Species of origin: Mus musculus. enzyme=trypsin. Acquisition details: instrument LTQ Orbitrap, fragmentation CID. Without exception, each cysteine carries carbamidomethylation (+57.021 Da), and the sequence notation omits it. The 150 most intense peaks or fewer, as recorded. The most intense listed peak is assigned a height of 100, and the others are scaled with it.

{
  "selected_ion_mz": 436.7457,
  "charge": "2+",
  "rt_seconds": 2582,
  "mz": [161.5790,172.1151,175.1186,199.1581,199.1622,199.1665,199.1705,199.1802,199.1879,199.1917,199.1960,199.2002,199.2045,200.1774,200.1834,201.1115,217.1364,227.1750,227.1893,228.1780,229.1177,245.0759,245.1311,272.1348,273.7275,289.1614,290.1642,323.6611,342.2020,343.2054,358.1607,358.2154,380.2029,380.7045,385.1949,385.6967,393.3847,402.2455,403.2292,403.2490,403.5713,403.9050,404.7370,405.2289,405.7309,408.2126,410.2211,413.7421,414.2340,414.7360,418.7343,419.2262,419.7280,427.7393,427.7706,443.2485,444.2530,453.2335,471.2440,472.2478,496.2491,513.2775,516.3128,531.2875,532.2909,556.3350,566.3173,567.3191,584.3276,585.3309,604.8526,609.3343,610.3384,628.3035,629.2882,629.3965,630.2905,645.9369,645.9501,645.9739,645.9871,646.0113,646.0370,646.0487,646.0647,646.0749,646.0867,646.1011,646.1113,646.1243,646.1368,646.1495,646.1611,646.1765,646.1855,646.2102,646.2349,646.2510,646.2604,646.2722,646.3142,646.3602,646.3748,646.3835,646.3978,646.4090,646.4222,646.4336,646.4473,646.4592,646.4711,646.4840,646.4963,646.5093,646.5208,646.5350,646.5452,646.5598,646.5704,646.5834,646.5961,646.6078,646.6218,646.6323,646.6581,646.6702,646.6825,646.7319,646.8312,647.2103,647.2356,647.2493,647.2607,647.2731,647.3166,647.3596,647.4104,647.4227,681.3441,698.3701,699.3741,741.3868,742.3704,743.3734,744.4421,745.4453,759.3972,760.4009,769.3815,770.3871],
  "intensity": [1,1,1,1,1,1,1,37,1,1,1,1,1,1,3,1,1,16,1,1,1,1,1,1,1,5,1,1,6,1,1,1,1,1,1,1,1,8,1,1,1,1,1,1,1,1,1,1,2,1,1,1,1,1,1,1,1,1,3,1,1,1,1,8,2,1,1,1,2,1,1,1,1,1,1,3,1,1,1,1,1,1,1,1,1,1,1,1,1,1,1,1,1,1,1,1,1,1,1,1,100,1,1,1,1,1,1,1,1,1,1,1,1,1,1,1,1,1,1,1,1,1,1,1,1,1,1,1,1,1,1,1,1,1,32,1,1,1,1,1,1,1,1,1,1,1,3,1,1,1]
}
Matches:
* LLDELNR	very strong
Chemical formula: C37H65N11O13
Monoisotopic mass: 871.4763 Da
Share of listed intensity explained: 75%
Bonds covered: 6 of 6
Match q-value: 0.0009
Neutral mass: 871.477 Da
Stretches of unproven order: none
Peak assignments:
175.1186: y1
289.1614: y2
402.2455: y3
531.2875: y4
646.3142: y5
323.6611: y5(2+)
759.3972: y6
380.2029: y6(2+)
227.1750: b2
342.2020: b3
471.2440: b4
584.3276: b5
698.3701: b6
272.1348: y2-17
513.2775: y4-18
628.3035: y5-18
629.2882: y5-17
741.3868: y6-18
742.3704: y6-17
453.2335: b4-18
566.3173: b5-18
681.3441: b6-17
199.1802: a2
443.2485: a4
556.3350: a5
427.7393: prec-18(2+)
229.1177: LD internal
245.0759: DE internal
358.1607: LDE internal
228.1780: b2 iso1
290.1642: y2 iso1
343.2054: b3 iso1
380.7045: y6(2+) iso1
403.2490: y3 iso1
444.2530: a4 iso1
472.2478: b4 iso1
532.2909: y4 iso1
567.3191: b5-18 iso1
585.3309: b5 iso1
630.2905: y5-17 iso1
699.3741: b6 iso1
743.3734: y6-17 iso1
760.4009: y6 iso1